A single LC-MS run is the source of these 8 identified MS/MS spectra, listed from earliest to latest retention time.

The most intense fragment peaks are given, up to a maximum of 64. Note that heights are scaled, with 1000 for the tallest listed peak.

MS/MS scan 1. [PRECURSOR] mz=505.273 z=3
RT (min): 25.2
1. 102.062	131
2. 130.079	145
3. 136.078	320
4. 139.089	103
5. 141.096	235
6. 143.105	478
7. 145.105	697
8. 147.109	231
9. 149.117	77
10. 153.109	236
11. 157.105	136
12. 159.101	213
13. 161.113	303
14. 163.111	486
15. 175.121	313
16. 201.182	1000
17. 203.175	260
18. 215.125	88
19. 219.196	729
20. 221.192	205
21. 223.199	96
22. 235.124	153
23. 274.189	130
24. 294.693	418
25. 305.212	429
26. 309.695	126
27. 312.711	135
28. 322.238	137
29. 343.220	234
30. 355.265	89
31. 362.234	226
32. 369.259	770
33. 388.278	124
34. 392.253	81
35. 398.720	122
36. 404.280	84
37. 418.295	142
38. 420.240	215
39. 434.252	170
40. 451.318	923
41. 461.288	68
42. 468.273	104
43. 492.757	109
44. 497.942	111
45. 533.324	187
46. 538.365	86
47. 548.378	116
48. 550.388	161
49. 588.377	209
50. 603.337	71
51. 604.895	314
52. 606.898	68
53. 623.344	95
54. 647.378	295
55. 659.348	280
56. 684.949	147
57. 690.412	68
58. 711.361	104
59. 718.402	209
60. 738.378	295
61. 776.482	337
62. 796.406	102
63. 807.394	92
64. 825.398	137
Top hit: (+304.21)-LDNAHEAAVNR (high, 90%)
Mods: an iTRAQ 8-plex tag on the N-terminus
Chemical formula: C56[13C]7H104N21[15N]O21
Annotation: intact tag at 305.212 | y(1) at 175.121 | y(6) at 659.348 | b(4) at 718.402 | b(2) at 533.324 | b(1) at 418.295 | b(6)++ at 492.757 | y(7) at 796.406 | a(4) at 690.412

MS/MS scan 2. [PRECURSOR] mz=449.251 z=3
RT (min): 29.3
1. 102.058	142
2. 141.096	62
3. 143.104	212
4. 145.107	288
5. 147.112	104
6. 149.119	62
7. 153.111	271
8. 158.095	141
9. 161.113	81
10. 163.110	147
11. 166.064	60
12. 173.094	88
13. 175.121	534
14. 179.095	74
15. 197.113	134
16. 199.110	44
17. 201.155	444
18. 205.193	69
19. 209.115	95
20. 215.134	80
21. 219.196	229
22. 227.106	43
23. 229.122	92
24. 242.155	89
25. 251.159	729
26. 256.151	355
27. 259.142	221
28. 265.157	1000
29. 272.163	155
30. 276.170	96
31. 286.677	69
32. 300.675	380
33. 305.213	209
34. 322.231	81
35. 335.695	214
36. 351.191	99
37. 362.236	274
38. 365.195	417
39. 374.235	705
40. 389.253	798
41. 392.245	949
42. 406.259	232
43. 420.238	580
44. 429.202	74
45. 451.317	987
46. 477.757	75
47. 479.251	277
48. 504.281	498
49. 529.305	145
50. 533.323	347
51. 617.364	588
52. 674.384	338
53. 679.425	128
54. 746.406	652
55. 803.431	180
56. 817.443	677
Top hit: (+304.21)-SHAELDLTR (very high, 99%)
Mods: an iTRAQ 8-plex tag on the N-terminus
Chemical formula: C50[13C]7H96N17[15N]O19
Annotation: b(2)++ at 265.157 | b(1) at 392.245 | y(3) at 389.253 | y(7) at 817.443 | y(6) at 746.406 | y(5) at 617.364 | y(1) at 175.121 | y(4) at 504.281 | b(4)++ at 365.195 | b(3)++ at 300.675 | b(2)-H2O++ at 256.151 | b(6)++ at 479.251 | y(2)-NH3 at 259.142 | intact tag at 305.213 | b(2) at 529.305 | y(1)-NH3 at 158.095 | y(2) at 276.170 | y(8)++ at 477.757 | internal-AELD at 429.202

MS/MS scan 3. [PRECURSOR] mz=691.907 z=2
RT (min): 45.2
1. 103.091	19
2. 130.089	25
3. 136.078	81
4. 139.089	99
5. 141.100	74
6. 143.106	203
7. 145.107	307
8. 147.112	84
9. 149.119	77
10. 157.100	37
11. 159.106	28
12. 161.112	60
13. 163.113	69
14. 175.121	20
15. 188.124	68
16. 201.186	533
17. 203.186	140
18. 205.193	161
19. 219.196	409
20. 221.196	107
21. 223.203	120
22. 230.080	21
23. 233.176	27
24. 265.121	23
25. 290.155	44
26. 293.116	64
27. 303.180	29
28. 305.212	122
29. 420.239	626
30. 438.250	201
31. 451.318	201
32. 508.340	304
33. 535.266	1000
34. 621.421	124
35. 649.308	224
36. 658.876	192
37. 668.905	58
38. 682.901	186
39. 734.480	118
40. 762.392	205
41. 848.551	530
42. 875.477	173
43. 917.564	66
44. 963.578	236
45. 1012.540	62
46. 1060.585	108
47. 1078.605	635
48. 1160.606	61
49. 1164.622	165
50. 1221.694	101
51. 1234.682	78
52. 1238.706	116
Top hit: (+304.21)-DDNIIGK(+304.21) (very high, 99%)
Mods: an iTRAQ 8-plex tag on the N-terminus and an iTRAQ 8-plex tag on K7
Chemical formula: C46[13C]14H103N15[15N]2O19
Annotation: b(2) at 535.266 | b(1) at 420.239 | y(5) at 848.551 | y(2) at 508.340 | y(6) at 963.578 | b(3) at 649.308 | b(4) at 762.392 | y(1) at 451.318 | p-H2O++ at 682.901 | b(5) at 875.477 | y(3) at 621.421 | intact tag at 305.212

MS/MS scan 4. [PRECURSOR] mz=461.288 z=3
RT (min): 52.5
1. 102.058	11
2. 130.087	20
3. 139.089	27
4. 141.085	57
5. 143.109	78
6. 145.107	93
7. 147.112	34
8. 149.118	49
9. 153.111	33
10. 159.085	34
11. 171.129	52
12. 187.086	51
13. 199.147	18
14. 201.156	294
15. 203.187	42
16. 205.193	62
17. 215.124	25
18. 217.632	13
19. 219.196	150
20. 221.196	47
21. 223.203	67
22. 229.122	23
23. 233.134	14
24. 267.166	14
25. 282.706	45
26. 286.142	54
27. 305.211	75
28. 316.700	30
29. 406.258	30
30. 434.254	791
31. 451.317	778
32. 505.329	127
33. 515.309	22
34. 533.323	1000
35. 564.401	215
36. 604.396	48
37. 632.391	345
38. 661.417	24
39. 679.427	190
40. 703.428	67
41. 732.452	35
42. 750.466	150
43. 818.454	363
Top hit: (+304.21)-EVVADLK(+304.21) (very high, 99%)
Mods: an iTRAQ 8-plex tag on the N-terminus and an iTRAQ 8-plex tag on K7
Chemical formula: C48[13C]14H108N14[15N]2O18
Annotation: b(2) at 533.323 | b(1) at 434.254 | y(1) at 451.317 | b(5) at 818.454 | b(3) at 632.391 | y(2) at 564.401 | y(3) at 679.427 | y(4) at 750.466 | a(2) at 505.329 | intact tag at 305.211 | b(4) at 703.428 | a(3) at 604.396 | y(2)++ at 282.706 | y(4)-H2O at 732.452 | a(1) at 406.258 | y(3)-H2O at 661.417 | b(2)-H2O at 515.309

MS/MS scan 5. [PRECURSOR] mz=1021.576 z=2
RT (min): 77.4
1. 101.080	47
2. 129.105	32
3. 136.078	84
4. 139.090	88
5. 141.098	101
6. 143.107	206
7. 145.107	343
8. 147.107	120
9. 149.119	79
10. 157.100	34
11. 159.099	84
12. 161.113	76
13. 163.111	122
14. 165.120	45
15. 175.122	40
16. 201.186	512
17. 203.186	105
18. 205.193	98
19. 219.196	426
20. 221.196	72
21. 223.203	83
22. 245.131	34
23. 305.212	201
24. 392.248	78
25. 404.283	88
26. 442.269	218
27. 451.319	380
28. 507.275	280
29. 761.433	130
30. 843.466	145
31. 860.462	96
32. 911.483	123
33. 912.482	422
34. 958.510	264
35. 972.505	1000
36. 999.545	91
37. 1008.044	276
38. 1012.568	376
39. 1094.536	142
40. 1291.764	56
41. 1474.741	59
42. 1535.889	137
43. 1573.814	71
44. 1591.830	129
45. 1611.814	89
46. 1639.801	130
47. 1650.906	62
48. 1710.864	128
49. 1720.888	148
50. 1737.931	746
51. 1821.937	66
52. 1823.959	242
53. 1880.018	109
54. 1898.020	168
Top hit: (+304.21)-SDMLEVDREVIK(+304.21) (high, 90%)
Mods: an iTRAQ 8-plex tag on the N-terminus and an iTRAQ 8-plex tag on K12
Chemical formula: C74[13C]14H152N22[15N]2O28S
Annotation: y(1) at 451.319 | p-H2O++ at 1012.568 | b(2) at 507.275 | intact tag at 305.212 | b(7) at 1094.536 | y(10) at 1535.889 | b(11) at 1591.830 | b(1) at 392.248 | b(11)-H2O at 1573.814 | y(11) at 1650.906 | y(8) at 1291.764

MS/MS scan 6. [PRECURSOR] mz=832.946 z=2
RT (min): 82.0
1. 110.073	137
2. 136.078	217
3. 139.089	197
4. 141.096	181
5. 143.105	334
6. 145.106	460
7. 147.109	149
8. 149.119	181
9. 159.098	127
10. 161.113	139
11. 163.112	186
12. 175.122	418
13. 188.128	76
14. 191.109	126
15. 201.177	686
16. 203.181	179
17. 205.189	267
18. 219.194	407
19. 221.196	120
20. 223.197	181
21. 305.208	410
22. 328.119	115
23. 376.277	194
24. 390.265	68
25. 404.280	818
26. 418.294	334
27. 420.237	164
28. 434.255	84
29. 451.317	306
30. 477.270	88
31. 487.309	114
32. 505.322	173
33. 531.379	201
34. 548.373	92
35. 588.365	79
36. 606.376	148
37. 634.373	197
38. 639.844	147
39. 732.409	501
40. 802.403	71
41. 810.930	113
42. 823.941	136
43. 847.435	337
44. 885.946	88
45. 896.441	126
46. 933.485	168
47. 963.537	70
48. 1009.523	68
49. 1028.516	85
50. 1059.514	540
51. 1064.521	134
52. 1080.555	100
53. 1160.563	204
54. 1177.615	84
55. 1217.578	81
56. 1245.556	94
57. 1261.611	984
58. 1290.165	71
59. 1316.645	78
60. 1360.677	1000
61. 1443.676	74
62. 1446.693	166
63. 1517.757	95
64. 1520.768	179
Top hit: (+304.21)-VTTPDDMILAER (very high, 99%)
Mods: an iTRAQ 8-plex tag on the N-terminus
Chemical formula: C64[13C]7H121N18[15N]O24S
Annotation: y(11) at 1261.611 | b(1) at 404.280 | y(9) at 1059.514 | y(6) at 732.409 | y(1) at 175.122 | y(7) at 847.435 | y(10) at 1160.563 | b(2) at 505.322 | b(6) at 933.485 | b(3) at 606.376 | p-H2O++ at 823.941 | b(7) at 1064.521 | b(8) at 1177.615 | b(3)-H2O at 588.365

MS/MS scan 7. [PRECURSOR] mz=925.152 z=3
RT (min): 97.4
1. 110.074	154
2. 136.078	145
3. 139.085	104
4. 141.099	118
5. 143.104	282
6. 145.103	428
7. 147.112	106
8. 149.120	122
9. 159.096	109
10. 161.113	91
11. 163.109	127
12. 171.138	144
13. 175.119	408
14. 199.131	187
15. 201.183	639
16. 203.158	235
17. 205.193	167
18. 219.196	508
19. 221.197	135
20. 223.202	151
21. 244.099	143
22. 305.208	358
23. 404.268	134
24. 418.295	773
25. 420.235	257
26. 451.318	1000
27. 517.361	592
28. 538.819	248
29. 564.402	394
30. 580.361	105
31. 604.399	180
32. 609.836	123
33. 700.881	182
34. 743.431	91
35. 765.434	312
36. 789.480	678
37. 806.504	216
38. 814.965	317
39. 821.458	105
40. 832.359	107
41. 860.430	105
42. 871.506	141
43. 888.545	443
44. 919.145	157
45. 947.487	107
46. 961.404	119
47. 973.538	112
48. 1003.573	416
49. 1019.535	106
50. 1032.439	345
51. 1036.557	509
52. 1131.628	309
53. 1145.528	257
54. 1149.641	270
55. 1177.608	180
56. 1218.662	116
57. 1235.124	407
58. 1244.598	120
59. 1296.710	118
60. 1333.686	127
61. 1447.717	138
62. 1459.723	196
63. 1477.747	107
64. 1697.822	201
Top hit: (+304.21)-IVSGQVDQSDGSFLDDNQLK(+304.21) (very high, 99%)
Mods: an iTRAQ 8-plex tag on the N-terminus and an iTRAQ 8-plex tag on K20
Chemical formula: C105[13C]14H193N31[15N]2O42
Annotation: y(1) at 451.318 | b(1) at 418.295 | b(5) at 789.480 | b(2) at 517.361 | y(6) at 1036.557 | b(6) at 888.545 | b(7) at 1003.573 | y(2) at 564.402 | b(8) at 1131.628 | y(7) at 1149.641 | y(4) at 806.504 | b(12)-H2O at 1459.723 | b(3) at 604.399 | p-H2O+++ at 919.145 | b(10) at 1333.686 | y(8) at 1296.710 | b(9) at 1218.662 | b(12) at 1477.747 | y(6)-NH3 at 1019.535

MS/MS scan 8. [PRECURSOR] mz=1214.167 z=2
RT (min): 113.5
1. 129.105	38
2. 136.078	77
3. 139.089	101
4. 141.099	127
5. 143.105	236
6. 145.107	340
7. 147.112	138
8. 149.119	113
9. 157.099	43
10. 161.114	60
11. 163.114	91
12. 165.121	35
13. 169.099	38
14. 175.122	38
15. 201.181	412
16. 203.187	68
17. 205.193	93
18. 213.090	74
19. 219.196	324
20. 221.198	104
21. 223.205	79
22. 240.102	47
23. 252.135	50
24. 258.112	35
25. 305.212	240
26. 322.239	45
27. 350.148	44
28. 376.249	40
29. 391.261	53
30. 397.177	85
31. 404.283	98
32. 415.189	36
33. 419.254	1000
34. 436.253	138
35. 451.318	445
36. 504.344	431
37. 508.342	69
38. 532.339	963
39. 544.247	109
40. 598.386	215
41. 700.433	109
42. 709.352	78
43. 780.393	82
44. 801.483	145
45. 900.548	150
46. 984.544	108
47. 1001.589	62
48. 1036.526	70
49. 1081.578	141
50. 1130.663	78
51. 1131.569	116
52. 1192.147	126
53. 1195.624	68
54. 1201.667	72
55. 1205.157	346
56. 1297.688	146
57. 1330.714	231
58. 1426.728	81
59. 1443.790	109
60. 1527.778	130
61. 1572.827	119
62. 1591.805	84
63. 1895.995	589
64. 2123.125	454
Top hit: (+304.21)-NLPATVTEAEIEQEFK(+304.21) (very high, 99%)
Mods: an iTRAQ 8-plex tag on the N-terminus and an iTRAQ 8-plex tag on K16
Chemical formula: C94[13C]14H175N25[15N]2O35
Annotation: b(1) at 419.254 | b(2) at 532.339 | y(14) at 1895.995 | y(1) at 451.318 | a(2) at 504.344 | p-H2O++ at 1205.157 | intact tag at 305.212 | b(10) at 1330.714 | y(2) at 598.386 | b(6) at 900.548 | y(8) at 1297.688 | b(5) at 801.483 | y(10) at 1527.778 | b(12) at 1572.827 | b(11) at 1443.790 | b(4) at 700.433 | y(5) at 984.544 | y(9) at 1426.728 | b(9) at 1201.667 | b(7) at 1001.589 | a(1) at 391.261

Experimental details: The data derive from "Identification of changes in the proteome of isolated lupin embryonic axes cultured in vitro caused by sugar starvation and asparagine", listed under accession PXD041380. The study covers Lupinus albus and Lupinus mutabilis. The study asks how sugar starvation and asparagine feeding change the proteome of lupin embryonic axes, with a focus on lipid breakdown, peroxisomes and autophagy. Embryonic axes of white lupin and Andean lupin were isolated from imbibed seeds and cultured for 96 h in the dark on Heller medium with or without 60 mM sucrose, each with or without 35 mM asparagine. Proteins were compared by multiplexed iTRAQ labelling in three independent experiments. Experimental condition: material: embryonic axes; time: 96 h in vitro culture; medium: Heller medium. The enzyme used for digestion was trypsin. MS instrument: Q Exactive.